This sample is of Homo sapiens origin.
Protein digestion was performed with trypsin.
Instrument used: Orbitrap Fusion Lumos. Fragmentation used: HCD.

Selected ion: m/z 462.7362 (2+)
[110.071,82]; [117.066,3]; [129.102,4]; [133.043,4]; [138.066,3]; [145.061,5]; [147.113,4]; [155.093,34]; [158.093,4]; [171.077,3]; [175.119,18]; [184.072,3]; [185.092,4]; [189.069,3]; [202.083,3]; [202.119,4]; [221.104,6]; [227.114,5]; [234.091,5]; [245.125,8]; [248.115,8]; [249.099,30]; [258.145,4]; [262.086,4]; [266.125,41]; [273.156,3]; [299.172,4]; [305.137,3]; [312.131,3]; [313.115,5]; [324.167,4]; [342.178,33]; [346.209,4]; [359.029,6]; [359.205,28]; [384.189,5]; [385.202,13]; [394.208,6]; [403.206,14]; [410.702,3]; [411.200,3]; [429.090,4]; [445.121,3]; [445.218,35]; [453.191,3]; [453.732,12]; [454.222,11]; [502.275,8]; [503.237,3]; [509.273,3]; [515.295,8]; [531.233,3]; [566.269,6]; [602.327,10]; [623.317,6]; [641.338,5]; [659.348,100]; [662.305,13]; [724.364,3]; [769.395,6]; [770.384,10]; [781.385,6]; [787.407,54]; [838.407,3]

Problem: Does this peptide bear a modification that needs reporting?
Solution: No modification to report.

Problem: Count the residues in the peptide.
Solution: 9 residues in total.

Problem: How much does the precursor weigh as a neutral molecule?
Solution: (m/z − 1.00728) × 2 = 923.458 Da.

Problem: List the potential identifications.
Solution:
  HQGSGVPSR (firm)

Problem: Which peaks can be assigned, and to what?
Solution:
110.07 → imm H
117.07 → int. GS-28
145.06 → int. GS
158.09 → y1-17
175.12 → y1
184.07 → int. GSG-18
185.09 → int. PS
202.08 → int. GSG
245.13 → y2-17
248.12 → b2-18
249.10 → b2-17
266.13 → b2
305.14 → b3-18
342.18 → y3-17
359.21 → y3
385.20 → y8-18^2
394.21 → y8^2
453.73 → parent-18^2
454.22 → parent-17^2
515.30 → y5
566.27 → b6
602.33 → y6
641.34 → y7-18
659.35 → y7
769.40 → y8-18
770.38 → y8-17
787.41 → y8